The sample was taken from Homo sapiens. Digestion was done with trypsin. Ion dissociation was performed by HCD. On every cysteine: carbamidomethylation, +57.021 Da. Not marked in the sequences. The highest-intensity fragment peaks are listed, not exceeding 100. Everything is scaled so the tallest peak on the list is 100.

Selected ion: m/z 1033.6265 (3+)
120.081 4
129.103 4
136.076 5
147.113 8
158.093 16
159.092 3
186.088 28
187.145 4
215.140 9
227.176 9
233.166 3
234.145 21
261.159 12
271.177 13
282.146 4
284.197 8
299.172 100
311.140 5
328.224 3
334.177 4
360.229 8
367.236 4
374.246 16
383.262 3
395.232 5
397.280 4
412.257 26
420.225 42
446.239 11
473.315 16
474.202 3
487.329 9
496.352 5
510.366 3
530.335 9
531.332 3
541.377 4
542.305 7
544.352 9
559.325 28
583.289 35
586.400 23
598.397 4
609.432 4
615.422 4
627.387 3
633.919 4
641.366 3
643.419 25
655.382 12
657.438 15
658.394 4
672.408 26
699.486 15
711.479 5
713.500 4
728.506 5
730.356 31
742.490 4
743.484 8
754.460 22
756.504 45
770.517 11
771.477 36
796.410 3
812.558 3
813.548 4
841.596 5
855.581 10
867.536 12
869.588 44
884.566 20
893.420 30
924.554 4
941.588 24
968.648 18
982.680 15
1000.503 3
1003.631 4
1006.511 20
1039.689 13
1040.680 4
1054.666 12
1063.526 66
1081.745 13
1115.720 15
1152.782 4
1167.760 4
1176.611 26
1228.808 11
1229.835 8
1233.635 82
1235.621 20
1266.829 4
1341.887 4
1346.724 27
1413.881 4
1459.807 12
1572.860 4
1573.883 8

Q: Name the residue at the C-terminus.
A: That is lysine (K).

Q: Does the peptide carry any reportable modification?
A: None to report.

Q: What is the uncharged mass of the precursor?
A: Mass (neutral) 3097.858 Da, computed as (m/z − 1.00728) × 3.

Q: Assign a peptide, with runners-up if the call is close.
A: NAIIFLVLGILVFLILLGIGIYFYWSK
Estimated confidence: almost certain
Could also be: none

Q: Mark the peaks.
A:
120.081	immonium F
129.103	y1-H2O
136.076	immonium Y
147.113	y1
158.093	a2
159.092	immonium W
186.088	b2
227.176	int(II)
233.166	int(IF-CO)
234.145	y2
261.159	int(IF)
271.177	a3
282.146	b3-NH3
284.197	int(LGI)
299.172	b3
311.140	int(YF)
334.177	int(GIY)
360.229	int(FLV)
374.246	int(IIF)
395.232	b4-NH3
397.280	int(LGIL)
412.257	b4
420.225	y3
473.315	int(IFLV)
474.202	int(YFY)
487.329	int(IIFL)
531.332	a5
542.305	b5-NH3
559.325	b5
583.289	y4
655.382	b6-NH3
672.408	b6
730.356	y5
743.484	a7
754.460	b7-NH3
771.477	b7
867.536	b8-NH3
884.566	b8
893.420	y6
924.554	b9-NH3
941.588	b9
1006.511	y7
1054.666	b10
1063.526	y8
1167.760	b11
1176.611	y9
1233.635	y10
1266.829	b12
1346.724	y11
1413.881	b13
1459.807	y12

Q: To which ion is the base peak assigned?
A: The ion b3 accounts for m/z 299.172: the first 3 residues (NAI), charge 1+.

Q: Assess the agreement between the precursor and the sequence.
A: Calc. m/z 1033.6202, error +6.1 ppm.

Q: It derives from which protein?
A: Poliovirus receptor (PVR, P15151), residues 343 to 369.

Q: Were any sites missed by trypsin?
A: None present.